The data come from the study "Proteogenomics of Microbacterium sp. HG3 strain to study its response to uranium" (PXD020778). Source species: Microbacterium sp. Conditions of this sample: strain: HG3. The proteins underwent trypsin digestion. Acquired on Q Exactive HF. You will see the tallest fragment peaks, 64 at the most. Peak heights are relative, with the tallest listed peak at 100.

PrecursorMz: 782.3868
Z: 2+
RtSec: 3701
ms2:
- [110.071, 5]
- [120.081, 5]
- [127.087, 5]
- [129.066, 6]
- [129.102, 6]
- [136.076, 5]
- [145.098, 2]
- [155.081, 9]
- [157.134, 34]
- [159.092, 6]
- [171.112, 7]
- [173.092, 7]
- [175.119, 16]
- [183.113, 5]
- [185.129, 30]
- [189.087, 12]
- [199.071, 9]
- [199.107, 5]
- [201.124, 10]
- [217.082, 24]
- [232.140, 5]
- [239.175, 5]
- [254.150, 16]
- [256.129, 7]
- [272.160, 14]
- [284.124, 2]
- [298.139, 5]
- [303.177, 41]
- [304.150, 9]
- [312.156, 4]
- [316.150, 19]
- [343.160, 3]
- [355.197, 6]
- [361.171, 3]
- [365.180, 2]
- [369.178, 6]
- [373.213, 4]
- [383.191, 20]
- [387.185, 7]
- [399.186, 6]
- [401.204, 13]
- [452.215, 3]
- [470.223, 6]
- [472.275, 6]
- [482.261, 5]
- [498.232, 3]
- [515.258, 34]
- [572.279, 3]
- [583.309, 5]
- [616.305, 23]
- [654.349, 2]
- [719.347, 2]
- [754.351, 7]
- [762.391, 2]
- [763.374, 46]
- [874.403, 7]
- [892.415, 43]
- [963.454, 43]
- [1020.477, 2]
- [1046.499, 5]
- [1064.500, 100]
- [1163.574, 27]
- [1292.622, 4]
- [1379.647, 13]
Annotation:
  175.119 y1
  232.140 y2
  303.177 y3
  515.258 y5
  616.305 y6
  763.374 y7
  892.415 y8
  963.454 y9
  1064.500 y10
  1163.574 y11
  1292.622 y12
  1379.647 y13
  185.129 b2
  272.160 b3
  401.204 b4
  498.232 y5-NH3
  874.403 y8-H2O
  1046.499 y10-H2O
  254.150 b3-H2O
  383.191 b4-H2O
  482.261 b5-H2O
  583.309 b6-H2O
  654.349 b7-H2O
  157.134 a2
  129.066 internal AG
  145.098 internal TA-CO
  155.081 internal TA-H2O
  171.112 internal TP-CO
  173.092 internal TA
  183.113 internal LS-H2O
  189.087 internal SE-CO
  199.071 internal SE-H2O
  199.107 internal TP
  201.124 internal LS
  217.082 internal SE
  284.124 internal PDA
  298.139 internal SEV-H2O
  316.150 internal SEV
  120.081 immonium F
Interpretation: ALSEVTAEFTPDAGR
Certainty: 99%
Mods: none
Monoisotopic mass: 1562.7577 Da
Share of listed intensity explained: 85%
Backbone bonds with an ion: 12 of 14
Protein: Xylulokinase (xylB, A0ACD4B4R0)
Protein positions: 455-469